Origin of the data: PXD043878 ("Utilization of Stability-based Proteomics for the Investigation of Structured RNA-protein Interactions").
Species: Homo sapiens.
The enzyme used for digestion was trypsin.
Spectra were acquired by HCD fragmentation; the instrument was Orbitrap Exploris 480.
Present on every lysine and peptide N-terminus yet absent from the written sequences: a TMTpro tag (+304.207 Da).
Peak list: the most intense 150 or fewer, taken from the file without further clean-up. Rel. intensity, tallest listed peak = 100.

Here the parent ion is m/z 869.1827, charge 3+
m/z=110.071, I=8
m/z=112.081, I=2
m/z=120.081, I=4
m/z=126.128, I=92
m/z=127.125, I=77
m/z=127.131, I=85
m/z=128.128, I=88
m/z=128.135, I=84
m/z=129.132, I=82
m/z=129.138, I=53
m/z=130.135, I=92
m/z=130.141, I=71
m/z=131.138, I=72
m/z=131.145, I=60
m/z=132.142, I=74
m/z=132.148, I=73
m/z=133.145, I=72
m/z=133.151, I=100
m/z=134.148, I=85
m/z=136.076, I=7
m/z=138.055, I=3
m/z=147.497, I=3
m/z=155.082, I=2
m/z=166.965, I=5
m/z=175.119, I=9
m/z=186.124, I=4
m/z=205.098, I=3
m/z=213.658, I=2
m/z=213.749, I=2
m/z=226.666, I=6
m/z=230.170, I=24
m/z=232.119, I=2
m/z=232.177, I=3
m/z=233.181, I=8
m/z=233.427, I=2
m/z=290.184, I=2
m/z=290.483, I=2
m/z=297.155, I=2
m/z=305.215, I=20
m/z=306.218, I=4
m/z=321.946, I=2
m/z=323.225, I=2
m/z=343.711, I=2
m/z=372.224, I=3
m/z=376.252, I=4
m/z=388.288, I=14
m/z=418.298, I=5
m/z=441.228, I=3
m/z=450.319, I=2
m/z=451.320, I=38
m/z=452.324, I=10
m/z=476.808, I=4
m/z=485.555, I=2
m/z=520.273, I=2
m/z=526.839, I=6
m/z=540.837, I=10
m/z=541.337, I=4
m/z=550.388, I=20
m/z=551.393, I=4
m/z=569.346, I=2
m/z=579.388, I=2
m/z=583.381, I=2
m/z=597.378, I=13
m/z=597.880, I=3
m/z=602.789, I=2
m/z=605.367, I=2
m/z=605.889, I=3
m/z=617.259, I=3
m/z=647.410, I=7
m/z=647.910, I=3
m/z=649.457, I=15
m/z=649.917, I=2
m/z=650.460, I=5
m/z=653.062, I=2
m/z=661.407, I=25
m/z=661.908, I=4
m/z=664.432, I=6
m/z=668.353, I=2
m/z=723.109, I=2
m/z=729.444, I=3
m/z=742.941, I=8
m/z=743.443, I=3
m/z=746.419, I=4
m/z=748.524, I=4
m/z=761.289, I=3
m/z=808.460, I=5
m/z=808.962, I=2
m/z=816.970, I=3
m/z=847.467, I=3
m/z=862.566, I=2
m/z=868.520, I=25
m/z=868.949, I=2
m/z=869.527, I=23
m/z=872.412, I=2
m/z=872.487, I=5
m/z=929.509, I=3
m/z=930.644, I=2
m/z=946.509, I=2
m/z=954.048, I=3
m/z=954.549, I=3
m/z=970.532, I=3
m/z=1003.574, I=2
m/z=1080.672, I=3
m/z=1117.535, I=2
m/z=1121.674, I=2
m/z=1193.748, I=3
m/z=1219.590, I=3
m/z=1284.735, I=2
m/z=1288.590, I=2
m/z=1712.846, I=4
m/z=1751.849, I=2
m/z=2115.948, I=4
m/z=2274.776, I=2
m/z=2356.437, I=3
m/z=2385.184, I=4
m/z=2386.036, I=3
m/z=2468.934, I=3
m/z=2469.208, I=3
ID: KTNQLQYMQNVVVK
Reliability: 0.99
Other candidates: none found
PTMs: only the fixed ones
Formula: C98[13C]21H200N24[15N]6O31S
Mass error: +0.8 ppm
Bonds covered: 11 of 13
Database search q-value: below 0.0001
From protein: Bromodomain-containing protein 3 (BRD3, Q15059)
Taxon: Homo sapiens
Precursor neutral mass: 2604.526 Da
Stretches of unproven order: K1-N3
Fragment matches: {"126.128": "reporter ion", "127.125": "reporter ion", "127.131": "reporter ion", "128.128": "reporter ion", "128.135": "reporter ion", "129.132": "reporter ion", "129.138": "reporter ion", "130.135": "reporter ion", "130.141": "reporter ion", "131.138": "reporter ion", "131.145": "reporter ion", "132.142": "reporter ion", "132.148": "reporter ion", "133.145": "reporter ion", "133.151": "reporter ion", "134.148": "reporter ion", "136.076": "Imm-Y", "305.215": "tag ion", "306.218": "tag ion M+1", "451.320": "y1", "452.324": "y1 M+1", "476.808": "b3++", "540.837": "b4++", "541.337": "b4++ M+1", "550.388": "y2", "551.393": "y2 M+1", "597.378": "b5++", "597.880": "b5++ M+1", "649.457": "y3", "650.460": "y3 M+1", "661.407": "b6++", "661.908": "b6++ M+1", "742.941": "b7++", "743.443": "b7++ M+1", "748.524": "y4", "808.460": "b8++", "808.962": "b8++ M+1", "862.566": "y5", "872.487": "b9++", "929.509": "b10++", "970.532": "b11-NH3++", "1080.672": "b4", "1121.674": "y7", "1193.748": "b5", "1284.735": "y8"}